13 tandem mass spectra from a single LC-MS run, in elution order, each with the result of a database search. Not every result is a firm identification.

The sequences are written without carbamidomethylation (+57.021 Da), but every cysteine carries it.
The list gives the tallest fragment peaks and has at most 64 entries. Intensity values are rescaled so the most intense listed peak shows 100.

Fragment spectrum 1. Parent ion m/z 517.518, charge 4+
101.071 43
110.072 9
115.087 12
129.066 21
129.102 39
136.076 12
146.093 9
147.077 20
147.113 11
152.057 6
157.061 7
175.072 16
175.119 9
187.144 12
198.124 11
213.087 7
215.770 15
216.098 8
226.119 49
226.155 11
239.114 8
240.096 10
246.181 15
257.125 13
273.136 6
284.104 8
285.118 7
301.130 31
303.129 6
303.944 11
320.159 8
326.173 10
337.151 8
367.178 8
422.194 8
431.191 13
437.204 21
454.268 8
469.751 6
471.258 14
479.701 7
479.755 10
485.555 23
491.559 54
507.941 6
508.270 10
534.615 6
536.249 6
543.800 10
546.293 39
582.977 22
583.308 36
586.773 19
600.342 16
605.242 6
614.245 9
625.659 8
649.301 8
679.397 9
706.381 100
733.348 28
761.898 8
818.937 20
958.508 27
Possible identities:
* SSQQPQPDLKPKPSSGTER (confidence 99%)
Intensity explained: 40% | Bond coverage: 9 of 18 | Measured neutral mass: 2066.043 Da
Peak assignments:
706.381 → y13++
101.071 → immonium Q
546.293 → y15+++
733.348 → y7
958.508 → y9
147.077 → a2
818.937 → y15++
600.342 → y11++
175.072 → b2
471.258 → y13+++
431.191 → b4
326.173 → int PDL
479.755 → y9++
543.800 → y10++
175.119 → y1
761.898 → y14-NH3++
454.268 → int PDLK
367.178 → y7++
285.118 → b3-H2O
157.061 → b2-H2O
303.129 → b3

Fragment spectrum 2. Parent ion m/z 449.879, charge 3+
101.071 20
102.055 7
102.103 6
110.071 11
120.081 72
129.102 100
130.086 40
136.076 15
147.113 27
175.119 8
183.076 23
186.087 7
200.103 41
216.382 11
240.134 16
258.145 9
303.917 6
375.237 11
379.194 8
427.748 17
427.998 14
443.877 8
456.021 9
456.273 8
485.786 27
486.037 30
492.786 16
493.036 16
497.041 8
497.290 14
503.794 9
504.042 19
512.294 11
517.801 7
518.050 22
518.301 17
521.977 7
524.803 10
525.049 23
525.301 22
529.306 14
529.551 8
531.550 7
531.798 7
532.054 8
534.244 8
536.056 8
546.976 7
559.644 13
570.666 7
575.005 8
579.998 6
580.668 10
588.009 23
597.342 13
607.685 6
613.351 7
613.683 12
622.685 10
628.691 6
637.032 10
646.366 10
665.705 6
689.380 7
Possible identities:
* QNNAYNMHSIR (confidence 70%)
* something unlisted (confidence 30%)
Measured neutral mass: 1346.615 Da
Peak assignments:
101.071 → a1
136.076 → immonium Y
512.294 → y4
375.237 → y3
110.071 → immonium H
379.194 → y6++
175.119 → y1
443.877 → parent-H2O+++

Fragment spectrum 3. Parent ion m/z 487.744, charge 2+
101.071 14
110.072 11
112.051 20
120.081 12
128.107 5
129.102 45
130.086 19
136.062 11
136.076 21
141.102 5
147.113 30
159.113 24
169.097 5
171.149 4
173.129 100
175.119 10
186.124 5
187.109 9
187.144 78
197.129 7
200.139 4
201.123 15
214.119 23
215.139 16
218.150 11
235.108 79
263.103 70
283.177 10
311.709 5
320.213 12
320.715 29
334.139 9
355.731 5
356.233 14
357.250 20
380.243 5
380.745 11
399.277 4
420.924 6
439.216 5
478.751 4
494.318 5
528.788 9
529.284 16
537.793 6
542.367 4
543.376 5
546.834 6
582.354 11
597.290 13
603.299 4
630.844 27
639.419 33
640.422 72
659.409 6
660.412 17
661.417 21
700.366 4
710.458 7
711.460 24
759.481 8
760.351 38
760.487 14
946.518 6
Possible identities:
* TLYGTYEK (confidence 99%)
Intensity explained: 24% | Bond coverage: 4 of 7 | Measured neutral mass: 973.473 Da
Peak assignments:
187.144 → a2
129.102 → y1-H2O
760.351 → y6
147.113 → y1
136.076 → immonium Y
130.086 → y1-NH3
215.139 → b2
597.290 → y5
197.129 → b2-H2O
439.216 → y3
Probable second peptide in the scan: DFAPGKPLK/2 at m/z 486.78, with b2 263.103, b3 334.139, y3 357.250, y5 542.367, y6 639.419, y7 710.458

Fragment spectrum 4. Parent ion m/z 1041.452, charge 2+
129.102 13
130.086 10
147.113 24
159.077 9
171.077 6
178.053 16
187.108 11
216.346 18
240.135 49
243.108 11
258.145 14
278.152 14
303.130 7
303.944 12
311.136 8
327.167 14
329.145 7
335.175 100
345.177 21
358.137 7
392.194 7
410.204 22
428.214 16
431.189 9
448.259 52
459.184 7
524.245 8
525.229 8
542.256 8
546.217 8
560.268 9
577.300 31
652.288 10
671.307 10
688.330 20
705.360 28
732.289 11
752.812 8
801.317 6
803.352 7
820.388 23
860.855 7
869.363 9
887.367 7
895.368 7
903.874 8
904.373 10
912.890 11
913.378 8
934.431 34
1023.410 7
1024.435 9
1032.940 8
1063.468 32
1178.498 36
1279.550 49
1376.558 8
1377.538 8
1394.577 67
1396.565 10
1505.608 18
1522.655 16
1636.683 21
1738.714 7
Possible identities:
* ASVSTNQDTDENDQELGMK (confidence 99%)
Intensity explained: 80% | Bond coverage: 17 of 18 | Measured neutral mass: 2080.889 Da
Peak assignments:
335.175 → y3
1394.577 → y12
448.259 → y4
1279.550 → y11
240.135 → b3-H2O
1178.498 → y10
934.431 → y8
1063.468 → y9
577.300 → y5
705.360 → y6
147.113 → y1
820.388 → y7
1636.683 → y14
345.177 → b4
688.330 → b7
1505.608 → b14
428.214 → b5-H2O
278.152 → y2
327.167 → b4-H2O
258.145 → b3
129.102 → y1-H2O
187.108 → int SV
912.890 → y16++
243.108 → int NQ
904.373 → y16-NH3++
130.086 → y1-NH3
671.307 → b7-NH3
869.363 → y15++
560.268 → b6
159.077 → b2
431.189 → int STNQ
542.256 → b6-H2O
1377.538 → b13
1376.558 → y12-H2O
752.812 → y13-H2O++
1032.940 → parent-NH3++
903.874 → y16-H2O++
887.367 → b9-NH3
303.130 → int STN
459.184 → int TNQD
358.137 → int NQD
803.352 → b8
860.855 → y15-NH3++

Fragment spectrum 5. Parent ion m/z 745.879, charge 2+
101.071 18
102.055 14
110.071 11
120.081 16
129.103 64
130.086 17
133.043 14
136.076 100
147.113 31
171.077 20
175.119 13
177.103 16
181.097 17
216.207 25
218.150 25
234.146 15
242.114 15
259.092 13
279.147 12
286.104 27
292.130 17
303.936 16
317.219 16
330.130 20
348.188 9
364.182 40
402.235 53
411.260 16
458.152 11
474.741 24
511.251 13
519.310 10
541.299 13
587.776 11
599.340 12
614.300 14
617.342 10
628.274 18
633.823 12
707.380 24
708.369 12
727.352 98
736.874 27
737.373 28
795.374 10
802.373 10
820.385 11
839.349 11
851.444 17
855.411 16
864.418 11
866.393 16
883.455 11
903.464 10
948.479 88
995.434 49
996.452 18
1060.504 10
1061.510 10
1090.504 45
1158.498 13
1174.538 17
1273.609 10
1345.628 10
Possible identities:
* EEYERLPQEVAK (confidence 90%)
Intensity explained: 29% | Bond coverage: 5 of 11 | Measured neutral mass: 1489.743 Da
Peak assignments:
136.076 → immonium Y
129.103 → y1-H2O
147.113 → y1
737.373 → parent-NH3++
736.874 → parent-H2O++
218.150 → y2
101.071 → immonium Q
130.086 → y1-NH3
1174.538 → b9
317.219 → y3
102.055 → a1
259.092 → b2
587.776 → b9++
820.385 → b6
1273.609 → b10
802.373 → b6-H2O
Probable second peptide in the scan: GVCVHQNAEYQPGSPVYSNK/3 at m/z 745.35, with y3 348.188, y4 511.251, b8 866.393, y9 948.479, b9 995.434, b10 1158.498

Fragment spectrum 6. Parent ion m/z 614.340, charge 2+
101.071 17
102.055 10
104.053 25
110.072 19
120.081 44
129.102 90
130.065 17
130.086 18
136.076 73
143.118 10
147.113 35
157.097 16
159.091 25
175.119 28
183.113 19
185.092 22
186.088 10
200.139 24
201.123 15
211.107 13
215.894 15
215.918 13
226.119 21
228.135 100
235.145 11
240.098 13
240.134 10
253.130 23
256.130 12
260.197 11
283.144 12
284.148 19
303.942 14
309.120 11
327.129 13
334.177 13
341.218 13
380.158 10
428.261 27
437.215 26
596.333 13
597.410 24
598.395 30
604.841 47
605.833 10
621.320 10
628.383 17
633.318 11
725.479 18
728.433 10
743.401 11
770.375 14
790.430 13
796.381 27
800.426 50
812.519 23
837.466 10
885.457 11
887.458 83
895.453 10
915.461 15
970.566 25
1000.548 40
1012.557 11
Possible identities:
* LNLSGDTVGPVR (confidence 99%)
Intensity explained: 29% | Bond coverage: 6 of 11 | Measured neutral mass: 1226.665 Da
Peak assignments:
228.135 → b2
887.458 → y9
800.426 → b8
1000.548 → y10
175.119 → y1
428.261 → y4
200.139 → a2
628.383 → y6
211.107 → b2-NH3
341.218 → b3
743.401 → y7
605.833 → parent-NH3++

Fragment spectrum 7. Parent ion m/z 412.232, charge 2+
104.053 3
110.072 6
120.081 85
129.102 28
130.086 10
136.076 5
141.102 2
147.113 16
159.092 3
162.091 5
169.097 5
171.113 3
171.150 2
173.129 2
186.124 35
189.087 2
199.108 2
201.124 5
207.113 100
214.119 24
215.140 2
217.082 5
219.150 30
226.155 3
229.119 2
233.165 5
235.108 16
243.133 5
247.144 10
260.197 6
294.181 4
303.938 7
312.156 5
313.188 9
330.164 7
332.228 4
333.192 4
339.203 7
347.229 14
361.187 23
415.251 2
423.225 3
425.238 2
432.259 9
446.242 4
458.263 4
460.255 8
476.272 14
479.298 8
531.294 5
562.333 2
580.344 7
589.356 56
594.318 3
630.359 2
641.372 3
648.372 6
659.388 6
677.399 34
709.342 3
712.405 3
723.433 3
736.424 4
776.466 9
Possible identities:
* SFLESLK (confidence 99%)
Intensity explained: 54% | Bond coverage: 6 of 6 | Measured neutral mass: 822.449 Da
Peak assignments:
207.113 → a2
120.081 → immonium F
589.356 → y5
129.102 → y1-H2O
235.108 → b2
147.113 → y1
476.272 → y4
347.229 → y3
130.086 → y1-NH3
330.164 → int LES
260.197 → y2
312.156 → int LES-H2O
243.133 → int LE
217.082 → int ES
201.124 → int SL
736.424 → y6
458.263 → y4-H2O
215.140 → int LE-CO
189.087 → int ES-CO
173.129 → int SL-CO
Probable second peptide in the scan: FVNVVPTFGKK/3 at m/z 412.58, with b2 247.144, y3 332.228, b3 361.187, b4 460.255, y4 479.298, y5 580.344, y6 677.399, y7 776.466

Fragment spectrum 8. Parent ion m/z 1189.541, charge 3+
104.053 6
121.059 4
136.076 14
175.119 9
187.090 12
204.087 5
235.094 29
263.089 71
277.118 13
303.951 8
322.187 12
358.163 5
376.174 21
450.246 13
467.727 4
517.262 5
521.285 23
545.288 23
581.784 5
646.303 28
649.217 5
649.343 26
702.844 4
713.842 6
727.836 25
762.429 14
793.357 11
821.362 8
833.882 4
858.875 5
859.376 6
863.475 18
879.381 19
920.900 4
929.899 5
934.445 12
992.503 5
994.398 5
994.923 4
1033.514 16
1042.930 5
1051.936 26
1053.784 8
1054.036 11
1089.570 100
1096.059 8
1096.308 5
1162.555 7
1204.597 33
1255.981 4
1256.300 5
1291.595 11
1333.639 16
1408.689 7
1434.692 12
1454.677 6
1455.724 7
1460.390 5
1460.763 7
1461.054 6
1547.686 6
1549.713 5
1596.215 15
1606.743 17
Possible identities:
* MMLPPECSHLLVEEYMGDTEDPETLQAQFR (confidence 99%)
Intensity explained: 64% | Bond coverage: 18 of 29 | Measured neutral mass: 3565.601 Da
Peak assignments:
1089.570 → y9
263.089 → b2
1204.597 → y10
235.094 → a2
646.303 → b11-H2O++
649.343 → y5
545.288 → y9++
521.285 → y4
376.174 → b3
863.475 → y7
1606.743 → y14
1333.639 → y11
1596.215 → y27++
762.429 → y6
136.076 → immonium Y
450.246 → y3
1434.692 → y12
322.187 → y2
1291.595 → b11-H2O
175.119 → y1
1408.689 → b12
104.053 → immonium M
1547.686 → y26++
1549.713 → y13
358.163 → b3-H2O
833.882 → b14++

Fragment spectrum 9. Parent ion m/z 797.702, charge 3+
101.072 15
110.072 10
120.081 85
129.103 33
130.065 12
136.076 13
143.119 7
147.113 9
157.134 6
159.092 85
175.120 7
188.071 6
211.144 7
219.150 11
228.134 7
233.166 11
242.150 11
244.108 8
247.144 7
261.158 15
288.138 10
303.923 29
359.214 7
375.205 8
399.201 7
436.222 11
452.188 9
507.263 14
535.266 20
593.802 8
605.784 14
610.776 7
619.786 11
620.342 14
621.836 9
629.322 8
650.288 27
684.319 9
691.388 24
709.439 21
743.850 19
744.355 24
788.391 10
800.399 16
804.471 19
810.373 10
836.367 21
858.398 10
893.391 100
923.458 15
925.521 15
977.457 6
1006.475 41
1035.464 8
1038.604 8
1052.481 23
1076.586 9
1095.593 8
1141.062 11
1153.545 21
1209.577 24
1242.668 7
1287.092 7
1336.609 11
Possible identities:
* QGHEPPTFTGWFLGWDSSRW (confidence 90%)
Intensity explained: 49% | Bond coverage: 8 of 19 | Measured neutral mass: 2390.084 Da
Peak assignments:
893.391 → y7
159.092 → immonium W
120.081 → immonium F
1006.475 → y8
650.288 → y5
1052.481 → b10
1153.545 → y9
836.367 → y6
535.266 → y4
101.072 → a1
261.158 → int FL
233.166 → int FL-CO
619.786 → b11++
110.072 → immonium H
452.188 → b4
684.319 → b12-H2O++
1035.464 → b10-NH3
244.108 → int GW
610.776 → b11-H2O++
977.457 → b9-H2O

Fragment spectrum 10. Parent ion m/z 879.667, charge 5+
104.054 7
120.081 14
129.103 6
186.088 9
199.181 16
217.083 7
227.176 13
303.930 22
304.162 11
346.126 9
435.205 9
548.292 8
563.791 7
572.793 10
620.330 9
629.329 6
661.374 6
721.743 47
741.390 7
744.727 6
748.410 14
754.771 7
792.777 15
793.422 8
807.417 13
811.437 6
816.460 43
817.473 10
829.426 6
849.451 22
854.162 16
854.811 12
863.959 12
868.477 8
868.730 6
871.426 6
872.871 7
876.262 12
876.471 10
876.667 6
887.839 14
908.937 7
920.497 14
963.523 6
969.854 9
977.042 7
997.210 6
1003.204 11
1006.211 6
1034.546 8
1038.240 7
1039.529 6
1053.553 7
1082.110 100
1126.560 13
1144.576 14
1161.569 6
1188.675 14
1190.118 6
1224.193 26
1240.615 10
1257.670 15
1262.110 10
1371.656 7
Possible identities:
* LLESKEELDSLMTDETIANVPILILGNKIDRPEAISEER (confidence 90%)
Intensity explained: 65% | Bond coverage: 15 of 38 | Measured neutral mass: 4393.299 Da
Peak assignments:
1082.110 → y19++
721.743 → y19+++
816.460 → y22+++
1224.193 → y22++
854.162 → y23+++
199.181 → a2
1257.670 → b11
792.777 → y21+++
1144.576 → b10
1188.675 → y21++
920.497 → y16++
887.839 → y24+++
1126.560 → b10-H2O
807.417 → y14++
227.176 → b2
863.959 → y15++
876.262 → parent-NH3^5
304.162 → y2
1240.615 → b11-NH3
572.793 → b10++
620.330 → b11-H2O++
346.126 → int TDE
186.088 → int AN
217.083 → int ES
977.042 → y17++
908.937 → b16-H2O++
104.054 → immonium M
1371.656 → b12-NH3
563.791 → b10-H2O++
754.771 → y20+++
829.426 → b7
629.329 → b11++
1039.529 → b9-H2O

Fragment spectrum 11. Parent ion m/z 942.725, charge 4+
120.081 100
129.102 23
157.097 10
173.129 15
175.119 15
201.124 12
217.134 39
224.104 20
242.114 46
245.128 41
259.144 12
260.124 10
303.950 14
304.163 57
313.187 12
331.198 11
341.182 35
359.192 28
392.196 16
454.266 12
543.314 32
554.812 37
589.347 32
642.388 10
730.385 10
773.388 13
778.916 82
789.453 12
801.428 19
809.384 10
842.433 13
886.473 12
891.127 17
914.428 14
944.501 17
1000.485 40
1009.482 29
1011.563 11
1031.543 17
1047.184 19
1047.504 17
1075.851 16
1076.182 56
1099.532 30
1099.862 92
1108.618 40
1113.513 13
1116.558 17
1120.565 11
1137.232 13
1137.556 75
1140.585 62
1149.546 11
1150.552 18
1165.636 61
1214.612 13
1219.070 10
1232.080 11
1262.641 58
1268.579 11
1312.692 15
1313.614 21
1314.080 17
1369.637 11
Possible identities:
* GTTVIASLTSVLYDDKEFPNPEKFDPSHFLDER (confidence 90%)
Intensity explained: 37% | Bond coverage: 9 of 32 | Measured neutral mass: 3766.871 Da
Peak assignments:
120.081 → immonium F
1099.862 → y28+++ isotope
304.163 → y2
1076.182 → y27+++ isotope
242.114 → b3-H2O
1000.485 → y8
341.182 → b4-H2O
543.314 → b6
1099.532 → y28+++
359.192 → b4
1075.851 → y27+++
175.119 → y1
914.428 → y15++
1137.232 → y29+++
454.266 → b5-H2O
1369.637 → y22++
331.198 → a4
260.124 → b3

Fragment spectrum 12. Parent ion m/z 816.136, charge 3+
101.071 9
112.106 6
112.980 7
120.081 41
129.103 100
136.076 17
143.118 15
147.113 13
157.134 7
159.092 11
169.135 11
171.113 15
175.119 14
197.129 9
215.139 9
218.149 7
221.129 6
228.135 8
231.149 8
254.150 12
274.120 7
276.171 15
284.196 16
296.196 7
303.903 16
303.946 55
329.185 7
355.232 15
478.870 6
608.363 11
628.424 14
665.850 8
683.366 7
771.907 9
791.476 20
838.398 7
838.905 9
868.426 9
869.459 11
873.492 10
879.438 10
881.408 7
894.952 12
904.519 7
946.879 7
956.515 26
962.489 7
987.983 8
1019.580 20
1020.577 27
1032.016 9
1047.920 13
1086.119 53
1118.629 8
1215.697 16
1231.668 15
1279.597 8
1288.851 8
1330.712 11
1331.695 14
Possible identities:
* FKPFRVEIVDPVDIYLNLLR (confidence 90%)
Intensity explained: 30% | Bond coverage: 9 of 19 | Measured neutral mass: 2445.386 Da
Peak assignments:
1086.119 → y18++
120.081 → immonium F
791.476 → y6
1019.580 → y8
136.076 → immonium Y
1215.697 → y10
276.171 → b2
1231.668 → b10
628.424 → y5
175.119 → y1
608.363 → y10++
1330.712 → y11
771.907 → b13++
904.519 → b7

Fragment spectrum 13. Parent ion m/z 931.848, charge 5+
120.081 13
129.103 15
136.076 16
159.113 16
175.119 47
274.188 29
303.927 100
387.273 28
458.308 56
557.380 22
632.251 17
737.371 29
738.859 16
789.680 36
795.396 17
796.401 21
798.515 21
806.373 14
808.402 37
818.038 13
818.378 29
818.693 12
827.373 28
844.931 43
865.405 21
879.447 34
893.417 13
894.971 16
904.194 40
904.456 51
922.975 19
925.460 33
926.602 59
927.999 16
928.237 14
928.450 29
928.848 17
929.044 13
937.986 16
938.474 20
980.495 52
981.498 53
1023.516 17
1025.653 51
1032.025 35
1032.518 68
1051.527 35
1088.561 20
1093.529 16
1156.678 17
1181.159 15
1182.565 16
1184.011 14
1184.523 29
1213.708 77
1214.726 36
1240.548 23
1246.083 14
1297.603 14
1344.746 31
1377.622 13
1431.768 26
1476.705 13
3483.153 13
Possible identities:
* SVNDLRQEECKYWHYDENLLTSSVVIVFHNEGWSTLMR (confidence 90%)
Intensity explained: 34% | Bond coverage: 11 of 37 | Measured neutral mass: 4654.204 Da
Peak assignments:
1032.518 → y18++ isotope
981.498 → y17++
175.119 → y1
844.931 → y14++
789.680 → b18+++
1032.025 → y18++
1184.523 → b18++ isotope
928.450 → parent-NH3^5
827.373 → b19+++
1240.548 → b19++
796.401 → b7-NH3
1088.561 → y19++
795.396 → y13++
1023.516 → y18-NH3++
1093.529 → y9
738.859 → y12++
136.076 → immonium Y
159.113 → a2
937.986 → y16++
1184.011 → b18++
928.237 → parent-H2O^5
120.081 → immonium F
1476.705 → y12
1377.622 → y11

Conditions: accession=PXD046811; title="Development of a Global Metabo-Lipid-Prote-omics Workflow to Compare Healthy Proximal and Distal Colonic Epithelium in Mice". Species: Mus musculus. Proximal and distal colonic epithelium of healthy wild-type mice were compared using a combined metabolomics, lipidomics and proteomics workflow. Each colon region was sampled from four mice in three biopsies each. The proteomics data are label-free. Sample conditions: genotype: wild type; health: healthy. Proteins were digested with trypsin. These are HCD spectra acquired on Q Exactive HF-X.